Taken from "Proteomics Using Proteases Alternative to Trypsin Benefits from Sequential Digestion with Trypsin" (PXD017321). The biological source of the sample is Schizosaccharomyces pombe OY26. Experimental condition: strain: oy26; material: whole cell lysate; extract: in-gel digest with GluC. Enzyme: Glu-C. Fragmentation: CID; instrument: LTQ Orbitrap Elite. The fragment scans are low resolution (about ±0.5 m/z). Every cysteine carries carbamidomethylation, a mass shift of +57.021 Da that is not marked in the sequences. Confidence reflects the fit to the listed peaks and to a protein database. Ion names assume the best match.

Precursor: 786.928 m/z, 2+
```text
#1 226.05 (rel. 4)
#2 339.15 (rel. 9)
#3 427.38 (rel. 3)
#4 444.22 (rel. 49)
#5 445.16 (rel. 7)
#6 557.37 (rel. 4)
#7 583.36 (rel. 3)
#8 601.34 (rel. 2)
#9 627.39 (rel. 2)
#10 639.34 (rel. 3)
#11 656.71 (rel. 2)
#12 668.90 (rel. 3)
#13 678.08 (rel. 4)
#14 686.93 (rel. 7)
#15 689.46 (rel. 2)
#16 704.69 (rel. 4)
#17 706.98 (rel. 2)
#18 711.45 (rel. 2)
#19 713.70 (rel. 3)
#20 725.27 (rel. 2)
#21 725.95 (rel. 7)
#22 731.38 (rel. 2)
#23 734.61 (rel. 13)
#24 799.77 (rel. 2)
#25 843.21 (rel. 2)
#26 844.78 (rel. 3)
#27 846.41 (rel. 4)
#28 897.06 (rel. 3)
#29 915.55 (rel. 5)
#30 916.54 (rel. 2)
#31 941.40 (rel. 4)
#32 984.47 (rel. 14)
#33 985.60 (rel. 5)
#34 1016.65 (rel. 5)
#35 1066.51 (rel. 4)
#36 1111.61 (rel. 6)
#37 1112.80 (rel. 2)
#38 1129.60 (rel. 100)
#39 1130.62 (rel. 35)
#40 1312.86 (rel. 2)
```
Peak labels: b11+ at 1129.60, y4+ at 444.22, b11+ isotope at 1130.62, b14++ at 734.61, y4+ isotope at 445.16, b11-H2O+ at 1111.61, b10+ at 1016.65, b9+ at 915.55, y5+ at 557.37, y4-NH3+ at 427.38, b6-H2O+ at 583.36, b7-H2O+ at 711.45, b11-H2O+ isotope at 1112.80, b6+ at 601.34, b9+ isotope at 916.54
Proposed peptide: GIIDTTKGETIPQLS - 0.99
PTMs: none
Molecular formula: C68H117N17O25
Bond coverage: 5 of 14
Protein match: Hsp90 co-chaperone Cdc37 (cdc37, O94740)
Protein positions: 452-466
Protein's organism: Schizosaccharomyces pombe
Observed mass: 1571.841 Da
Stretches of unproven order: G1-T6, K7-E9, P12-L14